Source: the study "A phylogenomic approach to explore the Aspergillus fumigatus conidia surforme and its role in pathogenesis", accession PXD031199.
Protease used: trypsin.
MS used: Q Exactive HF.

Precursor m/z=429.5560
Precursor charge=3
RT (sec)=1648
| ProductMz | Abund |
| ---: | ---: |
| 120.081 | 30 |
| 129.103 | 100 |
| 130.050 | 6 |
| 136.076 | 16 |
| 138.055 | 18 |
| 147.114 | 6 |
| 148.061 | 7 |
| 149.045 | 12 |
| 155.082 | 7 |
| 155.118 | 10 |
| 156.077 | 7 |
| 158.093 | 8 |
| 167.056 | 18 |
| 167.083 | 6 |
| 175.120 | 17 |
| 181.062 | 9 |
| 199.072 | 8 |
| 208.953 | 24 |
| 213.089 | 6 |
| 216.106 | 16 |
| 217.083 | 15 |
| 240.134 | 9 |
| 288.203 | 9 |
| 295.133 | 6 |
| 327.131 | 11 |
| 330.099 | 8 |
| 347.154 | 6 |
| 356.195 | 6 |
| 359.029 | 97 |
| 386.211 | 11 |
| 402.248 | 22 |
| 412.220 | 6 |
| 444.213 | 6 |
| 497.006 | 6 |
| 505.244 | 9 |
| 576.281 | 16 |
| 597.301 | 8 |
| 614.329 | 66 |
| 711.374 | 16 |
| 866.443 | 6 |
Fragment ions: y5 = 614.33, y3 = 402.25, y1 = 175.12, b6 = 576.28, y6 = 711.37, int. PDN = 327.13, int. AAP = 240.13, b5 = 505.24, y2 = 288.20, y5-17 = 597.30, y1-17 = 158.09, y6(2+) = 356.20
Best candidate: KSSMAAPPDNLR
Posterior probability: 99%
Other candidates: none found
Modified residues: none; Molecular formula: C53H91N17O18S; Theoretical neutral mass: 1285.6449 Da; Intensity explained: 29%; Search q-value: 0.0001